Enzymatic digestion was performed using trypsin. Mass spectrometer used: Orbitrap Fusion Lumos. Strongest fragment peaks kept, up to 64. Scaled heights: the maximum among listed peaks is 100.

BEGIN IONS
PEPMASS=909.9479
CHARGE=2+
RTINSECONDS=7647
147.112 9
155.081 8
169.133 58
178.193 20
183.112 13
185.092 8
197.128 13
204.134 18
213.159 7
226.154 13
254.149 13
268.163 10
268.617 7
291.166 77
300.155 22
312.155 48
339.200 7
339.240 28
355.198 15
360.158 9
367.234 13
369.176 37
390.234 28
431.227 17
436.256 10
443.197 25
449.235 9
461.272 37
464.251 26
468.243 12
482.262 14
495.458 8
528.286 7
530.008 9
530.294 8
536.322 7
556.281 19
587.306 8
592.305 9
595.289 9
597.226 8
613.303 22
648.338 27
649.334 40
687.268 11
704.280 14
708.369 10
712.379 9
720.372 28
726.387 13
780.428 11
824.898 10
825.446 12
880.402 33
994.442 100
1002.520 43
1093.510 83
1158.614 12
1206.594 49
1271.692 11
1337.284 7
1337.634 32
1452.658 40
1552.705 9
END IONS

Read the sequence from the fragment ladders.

Precursor m/z 909.9479, charge 2+, neutral mass 1817.881 Da.

y ladder, starting at 19.018 for water plus a proton, read from the C-terminus:
y1 147.112: +128.094 = K
y2 204.134: +57.022 = G
y3 291.166: +87.032 = S
y4 390.234: +99.068 = V
y5 461.272: +71.038 = A
y6 592.305: +131.033 = M
y7 649.334: +57.029 = G
y8 720.372: +71.038 = A
y9 880.402: +160.030 = C(+57.02)
y10 994.442: +114.040 = N
y11 1093.510: +99.068 = V
y12 1206.594: +113.084 = L/I
y13 1337.634: +131.040 = M
y14 1452.658: +115.024 = D
Going from the last y ion to the whole peptide (MH+): 366.23 = unidentified residues

Start at 1.007 (a proton) and follow the b series from the N-terminus:
b? 268.163: +267.156 = unidentified residues
b? 367.234: +99.071 = V
b? 482.262: +115.028 = D
b? 613.303: +131.041 = M
b? 726.387: +113.084 = L/I
b? 825.446: +99.059 = V

The steps fix (267.156 Da)VDMLVNC(cam)AGMAVSGK, where a mass stands for residues that they leave open. L is written for L/I.

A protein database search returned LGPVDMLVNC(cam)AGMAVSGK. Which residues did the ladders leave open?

LGP accounts for the 267.156 gap (calc. 267.158).
Whole peptide: calculated 1817.884 Da, measured 1817.881.

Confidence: 99%
Peak assignments: 994.44 y10; 1093.51 y11; 291.17 y3; 169.13 internal PV-CO; 1206.59 y12; 312.16 internal PVD; 1452.66 y14; 649.33 y7; 369.18 internal GPVD; 461.27 y5; 880.40 y9; 1337.63 y13; 720.37 y8; 390.23 y4; 339.24 a4; 464.25 b5-H2O; 443.20 internal PVDM; 613.30 b6; 556.28 internal PVDML; 204.13 y2; 482.26 b5; 197.13 internal PV; 367.23 b4; 254.15 internal GPV; 726.39 b7; 825.45 b8; 824.90 y16(2+); 708.37 b7-H2O; 268.16 b3; 360.16 internal DML; 147.11 y1; 592.31 y6; 595.29 b6-H2O; 155.08 internal GP; 213.16 internal LV